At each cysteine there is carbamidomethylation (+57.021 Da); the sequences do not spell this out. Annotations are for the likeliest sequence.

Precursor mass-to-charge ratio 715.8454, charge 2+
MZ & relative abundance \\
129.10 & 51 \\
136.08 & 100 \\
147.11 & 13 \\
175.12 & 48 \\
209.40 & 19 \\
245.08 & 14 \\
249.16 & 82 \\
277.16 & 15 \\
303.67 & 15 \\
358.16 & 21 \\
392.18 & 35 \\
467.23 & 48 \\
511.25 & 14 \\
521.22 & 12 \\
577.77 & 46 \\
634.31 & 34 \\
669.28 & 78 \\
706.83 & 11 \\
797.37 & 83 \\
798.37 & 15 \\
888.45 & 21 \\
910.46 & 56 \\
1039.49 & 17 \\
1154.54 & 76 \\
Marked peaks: y1 = 175.12, y3 = 467.23, y5 = 669.28, y6 = 797.37, y7 = 910.46, y8 = 1039.49, y9 = 1154.54, y9^2 = 577.77, b2 = 277.16, b3 = 392.18, b4 = 521.22, b5 = 634.31, y8-18^2 = 511.25, a2 = 249.16, precursor-18^2 = 706.83, int DE = 245.08, int LDE = 358.16, imm. Y = 136.08
Peptide call: YLDELKSDYER
Confidence: 0.99
Alternatives: -
Mods: none
Formula: C63H95N15O23
Theoretical neutral mass: 1429.6725 Da
Precursor mass error: +2.6 ppm
Share of listed intensity explained: 85%
Bond coverage: 7 of 10
Precursor neutral mass: 1429.676 Da
Order taken from the database: Y1-L2, S7-D8, Y9-E10

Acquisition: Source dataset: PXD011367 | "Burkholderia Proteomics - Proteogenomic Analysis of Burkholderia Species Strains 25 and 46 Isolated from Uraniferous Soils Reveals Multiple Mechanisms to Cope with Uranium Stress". Sample origin: Burkholderia sp. H5.7(2011). The sample: strain: SRS-46; genome: SAMN08567954; material: cells; treatment: untreated (no uranium); dose: 0 µM uranium; time: 1 day; medium: 4 M medium with 0.04% yeast extract. Proteolysis was carried out with trypsin. MS used: Q Exactive.